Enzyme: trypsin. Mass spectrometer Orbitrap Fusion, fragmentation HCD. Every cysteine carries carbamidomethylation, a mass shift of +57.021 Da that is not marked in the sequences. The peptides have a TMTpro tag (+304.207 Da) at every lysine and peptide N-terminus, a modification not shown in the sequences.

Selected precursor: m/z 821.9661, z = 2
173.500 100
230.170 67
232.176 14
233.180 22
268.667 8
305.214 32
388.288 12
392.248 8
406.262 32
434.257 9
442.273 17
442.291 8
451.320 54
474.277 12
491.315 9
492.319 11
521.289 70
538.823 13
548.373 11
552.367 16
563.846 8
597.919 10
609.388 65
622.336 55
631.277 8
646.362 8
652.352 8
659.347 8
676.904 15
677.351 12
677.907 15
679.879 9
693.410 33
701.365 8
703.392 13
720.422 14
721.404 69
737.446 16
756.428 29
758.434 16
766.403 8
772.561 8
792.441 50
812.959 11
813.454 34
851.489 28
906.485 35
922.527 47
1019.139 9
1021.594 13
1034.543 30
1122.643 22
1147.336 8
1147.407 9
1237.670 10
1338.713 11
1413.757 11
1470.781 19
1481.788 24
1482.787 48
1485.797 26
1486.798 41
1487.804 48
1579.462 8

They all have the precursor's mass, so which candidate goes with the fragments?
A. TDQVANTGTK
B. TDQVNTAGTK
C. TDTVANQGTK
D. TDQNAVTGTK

Result: C, TDTVANQGTK. b and y ions matched to peaks: 8 for A, 8 for B, 16 for C and 8 for D.

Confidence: very strong
Annotation: 451.320 = y1, 552.367 = y2, 609.388 = y3, 737.446 = y4, 851.489 = y5, 922.527 = y6, 1021.594 = y7, 1122.643 = y8, 1237.670 = y9, 406.262 = b1, 521.289 = b2, 622.336 = b3, 721.404 = b4, 792.441 = b5, 906.485 = b6, 1034.543 = b7, 720.422 = y4-NH3, 703.392 = b4-H2O, 693.410 = a4, 812.959 = prec-H2O++, 813.454 = prec-NH3++, 305.214 = tag ion